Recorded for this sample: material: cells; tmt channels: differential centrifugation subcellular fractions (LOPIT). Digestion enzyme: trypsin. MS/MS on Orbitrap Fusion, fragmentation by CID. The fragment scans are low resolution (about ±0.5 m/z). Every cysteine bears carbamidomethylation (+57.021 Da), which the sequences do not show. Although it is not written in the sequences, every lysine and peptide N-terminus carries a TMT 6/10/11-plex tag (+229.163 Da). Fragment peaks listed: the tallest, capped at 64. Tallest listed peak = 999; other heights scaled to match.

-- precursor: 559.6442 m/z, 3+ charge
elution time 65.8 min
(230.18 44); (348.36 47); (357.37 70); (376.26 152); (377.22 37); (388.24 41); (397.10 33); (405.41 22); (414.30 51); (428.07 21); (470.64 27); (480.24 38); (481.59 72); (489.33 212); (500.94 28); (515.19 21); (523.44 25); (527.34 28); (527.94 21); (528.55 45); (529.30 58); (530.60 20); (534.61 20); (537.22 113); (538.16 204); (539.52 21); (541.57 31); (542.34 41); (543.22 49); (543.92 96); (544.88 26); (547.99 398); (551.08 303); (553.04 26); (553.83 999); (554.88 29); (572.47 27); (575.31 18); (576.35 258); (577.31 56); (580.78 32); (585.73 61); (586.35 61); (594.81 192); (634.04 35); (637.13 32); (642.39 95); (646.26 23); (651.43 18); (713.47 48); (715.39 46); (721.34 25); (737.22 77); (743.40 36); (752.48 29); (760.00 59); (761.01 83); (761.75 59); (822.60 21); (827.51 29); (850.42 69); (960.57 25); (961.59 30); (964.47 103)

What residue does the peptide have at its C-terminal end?
Lysine, i.e. K.

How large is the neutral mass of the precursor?
That works out to 1675.911 Da: (m/z − 1.00728) × 3.

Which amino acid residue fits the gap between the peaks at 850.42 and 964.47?
A gap of 114.05 fits asparagine (N), residue mass 114.04.

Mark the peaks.
376.26 y(1), 377.22 y(1) 13C, 414.30 y(5)++, 480.24 b(2), 489.33 y(2), 551.08 y(7)++ or b(7)++, 553.83 p-H2O+++, 576.35 y(3), 594.81 b(8)++, 642.39 b(9)-H2O++, 713.47 y(4), 827.51 y(5), 850.42 b(5), 964.47 b(6)

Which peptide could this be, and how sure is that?
YSPCINHSIK [0.99]

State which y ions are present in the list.
y1, y2, y3, y4 and y5.

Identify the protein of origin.
pyruvate dehydrogenase (NADP(+)) (B0F472), residues 1076 to 1085; number of other genes with the same peptide: 1.